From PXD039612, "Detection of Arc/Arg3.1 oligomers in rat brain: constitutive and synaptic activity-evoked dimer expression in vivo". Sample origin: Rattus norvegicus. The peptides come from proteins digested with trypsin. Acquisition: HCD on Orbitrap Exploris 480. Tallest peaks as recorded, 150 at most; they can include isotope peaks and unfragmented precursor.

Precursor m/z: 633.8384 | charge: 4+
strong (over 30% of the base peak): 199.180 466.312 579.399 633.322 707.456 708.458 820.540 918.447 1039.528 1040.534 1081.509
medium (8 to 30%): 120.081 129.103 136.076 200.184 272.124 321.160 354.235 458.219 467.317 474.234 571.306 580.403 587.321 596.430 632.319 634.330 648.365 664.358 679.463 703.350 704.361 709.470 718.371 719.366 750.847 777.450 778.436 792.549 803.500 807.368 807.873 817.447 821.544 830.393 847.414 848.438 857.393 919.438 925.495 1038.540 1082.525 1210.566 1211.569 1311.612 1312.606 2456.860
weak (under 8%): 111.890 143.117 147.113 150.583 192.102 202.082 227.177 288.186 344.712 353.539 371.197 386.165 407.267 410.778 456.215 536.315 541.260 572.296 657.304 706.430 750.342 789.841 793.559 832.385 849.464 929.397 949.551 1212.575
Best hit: RPLVLQLVNSTTEYAEFLHC[+71.0371]K [0.90]
Modifications: propionamide on C20
Formula: C114H182N30O33S
Monoisotopic mass: 2531.3206 Da
Precursor error: +1.5 ppm
Explained intensity: 55%
Bonds covered: 16 of 20
Labelled peaks: 120.081 -> F immonium, 129.103 -> y1-H2O, 136.076 -> Y immonium, 147.113 -> y1, 202.082 -> internal NS, 321.160 -> y2, 354.235 -> b6++, 410.778 -> b7++, 458.219 -> y3, 466.312 -> b4, 467.317 -> b4 isotope, 541.260 -> y8++, 571.306 -> y4, 579.399 -> b5, 580.403 -> b5 isotope, 679.463 -> a6, 707.456 -> b6, 708.458 -> b6 isotope, 718.371 -> y5, 750.342 -> y12++, 750.847 -> y12++ isotope, 792.549 -> a7, 793.559 -> a7 isotope, 807.368 -> y13++, 807.873 -> y13++ isotope, 820.540 -> b7, 821.544 -> b7 isotope, 830.393 -> y6-NH3, 847.414 -> y6, 918.447 -> y7, 1081.509 -> y8, 1210.566 -> y9, 1211.569 -> y9 isotope, 1212.575 -> y9 2nd isotope, 1311.612 -> y10, 1312.606 -> y10 isotope